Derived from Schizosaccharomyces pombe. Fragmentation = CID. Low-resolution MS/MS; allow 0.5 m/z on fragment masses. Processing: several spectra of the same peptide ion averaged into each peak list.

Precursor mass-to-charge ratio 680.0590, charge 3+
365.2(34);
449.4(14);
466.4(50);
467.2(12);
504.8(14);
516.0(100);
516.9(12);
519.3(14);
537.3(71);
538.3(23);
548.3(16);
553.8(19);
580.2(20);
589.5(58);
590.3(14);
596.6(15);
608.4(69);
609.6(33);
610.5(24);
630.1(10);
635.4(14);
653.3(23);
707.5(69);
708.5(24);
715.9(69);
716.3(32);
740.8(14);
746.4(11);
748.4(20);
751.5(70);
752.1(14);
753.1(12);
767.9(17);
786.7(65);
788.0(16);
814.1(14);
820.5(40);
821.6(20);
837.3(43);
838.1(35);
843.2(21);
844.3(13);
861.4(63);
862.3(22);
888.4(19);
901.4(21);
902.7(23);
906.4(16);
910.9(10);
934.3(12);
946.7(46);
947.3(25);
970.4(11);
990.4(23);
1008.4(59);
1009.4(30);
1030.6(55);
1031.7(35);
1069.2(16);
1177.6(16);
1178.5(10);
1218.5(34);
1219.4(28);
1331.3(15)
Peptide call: VYGEVSLLFPLIVAATFAK
ID confidence: 99%
Modified residues: none
Matched intensity: 74%
Taxon: Schizosaccharomyces pombe
Order not shown by the fragments: G3-V5
Peak identities: 516.0: y10^2, 537.3: y5, 751.5: b14^2, 707.5: y7, 715.9: b13^2, 608.4: y6, 786.7: b15^2 or y15-H2O^2, 861.4: b8, 1008.4: b9, 589.5: y11^2, 1030.6: y10, 466.4: y4, 946.7: b18^2, 837.3: b16^2, 820.5: y8, 1031.7: y10 13C, 365.2: y3, 1218.5: b11, 609.6: y6 13C, 1009.4: b9 13C, 1219.4: b11 13C, 708.5: y7 13C, 538.3: y5 13C, 862.3: b8 13C, 821.6: y8 13C, 748.4: b7, 553.8: b10^2, 888.4: y17^2, 1177.6: y11, 548.3: b5, 635.4: b6, 504.8: b9^2, 519.3: y5-H2O, 746.4: y14^2, 970.4: y18^2, 910.9: b17^2, 1178.5: y11 13C